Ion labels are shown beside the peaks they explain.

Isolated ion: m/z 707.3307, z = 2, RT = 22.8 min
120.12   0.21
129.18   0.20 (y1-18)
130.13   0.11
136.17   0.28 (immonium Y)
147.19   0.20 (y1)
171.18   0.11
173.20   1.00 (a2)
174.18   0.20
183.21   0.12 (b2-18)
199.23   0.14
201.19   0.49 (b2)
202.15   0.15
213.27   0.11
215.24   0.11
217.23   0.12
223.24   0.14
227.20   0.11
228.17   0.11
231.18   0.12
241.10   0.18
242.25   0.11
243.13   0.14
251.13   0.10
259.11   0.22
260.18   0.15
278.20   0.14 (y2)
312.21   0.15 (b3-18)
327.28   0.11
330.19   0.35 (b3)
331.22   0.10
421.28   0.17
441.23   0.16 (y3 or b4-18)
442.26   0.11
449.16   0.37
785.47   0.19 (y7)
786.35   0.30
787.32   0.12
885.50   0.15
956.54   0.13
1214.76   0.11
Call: SLEEAVGGTEYMK
Estimated probability: 99%
Cleavages seen: 5 of 12
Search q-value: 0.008
Protein match: Uncharacterized protein LOC100577803 (LOC100577803, A0A7M7IFF7)
Observed mass: 1412.647 Da
Residues whose order the peaks leave open: S1-L2, E4-V6, G7-Y11

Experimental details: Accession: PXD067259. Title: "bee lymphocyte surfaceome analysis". Taxonomy: Apis mellifera. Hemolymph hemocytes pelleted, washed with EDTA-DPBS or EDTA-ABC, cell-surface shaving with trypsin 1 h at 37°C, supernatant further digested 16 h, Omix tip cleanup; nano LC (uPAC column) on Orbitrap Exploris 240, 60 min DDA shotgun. Protein cleavage by trypsin. Run on Orbitrap Exploris 240, fragmented with HCD. Fragments were measured at unit resolution, so match them within 0.5 m/z.